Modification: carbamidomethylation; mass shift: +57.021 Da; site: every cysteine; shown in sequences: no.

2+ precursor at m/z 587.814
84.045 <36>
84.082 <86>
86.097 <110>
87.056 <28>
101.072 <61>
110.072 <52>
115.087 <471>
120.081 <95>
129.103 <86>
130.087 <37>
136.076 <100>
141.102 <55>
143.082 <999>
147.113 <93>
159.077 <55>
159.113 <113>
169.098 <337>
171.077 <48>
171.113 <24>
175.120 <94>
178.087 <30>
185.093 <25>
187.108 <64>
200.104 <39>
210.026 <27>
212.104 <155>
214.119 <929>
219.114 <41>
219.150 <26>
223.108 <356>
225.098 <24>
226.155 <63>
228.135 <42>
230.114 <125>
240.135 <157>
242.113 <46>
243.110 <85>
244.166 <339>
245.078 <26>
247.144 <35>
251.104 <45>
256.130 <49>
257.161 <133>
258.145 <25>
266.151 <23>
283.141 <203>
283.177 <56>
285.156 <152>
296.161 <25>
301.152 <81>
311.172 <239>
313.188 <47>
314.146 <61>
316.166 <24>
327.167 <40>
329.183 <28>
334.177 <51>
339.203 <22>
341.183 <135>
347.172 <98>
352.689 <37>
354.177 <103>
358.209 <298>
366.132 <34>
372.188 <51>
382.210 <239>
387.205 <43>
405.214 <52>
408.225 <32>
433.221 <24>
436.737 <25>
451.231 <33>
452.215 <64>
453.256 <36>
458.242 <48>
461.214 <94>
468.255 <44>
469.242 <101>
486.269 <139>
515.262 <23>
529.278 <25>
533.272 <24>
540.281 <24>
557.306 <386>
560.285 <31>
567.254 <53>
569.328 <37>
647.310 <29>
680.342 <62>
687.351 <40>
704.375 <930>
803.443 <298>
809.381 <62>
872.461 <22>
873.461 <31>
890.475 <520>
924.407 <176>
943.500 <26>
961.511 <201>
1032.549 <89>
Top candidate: AAAASVFAQNPK
Conf.: confident
PTMs: none
Formula: C52H83N15O16
Intensity explained: 75%
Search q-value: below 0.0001
Source protein: Nucleosome assembly protein (FUG_LOCUS343219, A0A2H3HCM5)
Species: Gibberella zeae
Observed mass: 1173.613 Da
Stretches of unproven order: none
Peak annotations:
| m/z | ion |
|---|---|
| 84.045 | immonium Q-NH3 |
| 84.082 | immonium K-NH3 |
| 87.056 | immonium N |
| 101.072 | immonium Q |
| 115.087 | a2 |
| 120.081 | immonium F |
| 129.103 | y1-H2O |
| 130.087 | y1-NH3 |
| 143.082 | b2 |
| 147.113 | y1 |
| 159.077 | int AS |
| 159.113 | int SV-CO |
| 169.098 | int SV-H2O |
| 187.108 | int SV |
| 200.104 | int AQ |
| 212.104 | int NP |
| 214.119 | b3 |
| 219.114 | int FA |
| 219.150 | int VF-CO |
| 226.155 | y2-H2O |
| 230.114 | int AAS |
| 240.135 | int ASV-H2O |
| 243.110 | int QN |
| 244.166 | y2 |
| 247.144 | int VF |
| 257.161 | a4 |
| 258.145 | int ASV |
| 285.156 | b4 |
| 301.152 | int AAAS |
| 314.146 | int AQN |
| 316.166 | int SVF-H2O |
| 329.183 | int AASV |
| 334.177 | int SVF |
| 341.183 | y3-NH3 |
| 347.172 | int FAQ |
| 352.689 | y6++ |
| 354.177 | b5-H2O |
| 358.209 | y3 |
| 372.188 | b5 |
| 405.214 | int ASVF |
| 436.737 | y8-H2O++ |
| 461.214 | int FAQN |
| 468.255 | y4-H2O |
| 469.242 | y4-NH3 |
| 486.269 | y4 |
| 540.281 | y5-NH3 |
| 557.306 | y5 |
| 687.351 | y6-NH3 |
| 704.375 | y6 |
| 803.443 | y7 |
| 872.461 | y8-H2O |
| 890.475 | y8 |
| 943.500 | y9-H2O |
| 961.511 | y9 |
| 1032.549 | y10 |
Further peaks fit a co-eluting peptide: SYDELNYDR, 2+, precursor 587.75. Ions: y1 175.120, b2 251.104, b3 366.132, y4 567.254, y5 680.342, y6 809.381, y7 924.407

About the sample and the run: Derived from Fusarium graminearum. Recorded for this sample: extract: stress granule-enriched fraction. Enzyme: trypsin. Mass spectrometer used: Q Exactive.